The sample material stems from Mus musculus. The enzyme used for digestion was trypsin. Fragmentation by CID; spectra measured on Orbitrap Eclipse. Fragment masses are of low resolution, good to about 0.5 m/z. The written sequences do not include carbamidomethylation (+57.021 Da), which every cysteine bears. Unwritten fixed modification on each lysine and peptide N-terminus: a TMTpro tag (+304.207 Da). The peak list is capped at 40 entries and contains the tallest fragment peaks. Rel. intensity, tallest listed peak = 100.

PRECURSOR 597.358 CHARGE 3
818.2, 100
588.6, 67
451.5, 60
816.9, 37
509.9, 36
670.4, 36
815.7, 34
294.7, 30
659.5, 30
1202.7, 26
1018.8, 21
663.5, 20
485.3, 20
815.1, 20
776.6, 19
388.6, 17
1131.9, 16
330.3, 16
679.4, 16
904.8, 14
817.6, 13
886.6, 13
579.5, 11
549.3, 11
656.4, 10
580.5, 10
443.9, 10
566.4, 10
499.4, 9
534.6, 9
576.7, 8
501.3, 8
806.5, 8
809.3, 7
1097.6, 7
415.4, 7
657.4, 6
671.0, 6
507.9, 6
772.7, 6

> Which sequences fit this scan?
TAWLQGGLAHK - very strong

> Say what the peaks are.
588.6 = y2; 451.5 = y1; 509.9 = b7++; 670.4 = b10++; 294.7 = y2++; 659.5 = y3; 1202.7 = b9; 1018.8 = b7; 663.5 = b3; 776.6 = b4; 1131.9 = b8; 330.3 = y3++; 904.8 = b5; 886.6 = y6; 443.9 = y6++ or b5-H2O++; 566.4 = b8++; 415.4 = y5++; 507.9 = y7++; 772.7 = y4

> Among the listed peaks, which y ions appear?
y1, y2, y3, y4, y5, y6 and y7.

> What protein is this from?
Rod outer segment membrane protein 1 (Rom1, P32958), residues 321 to 331.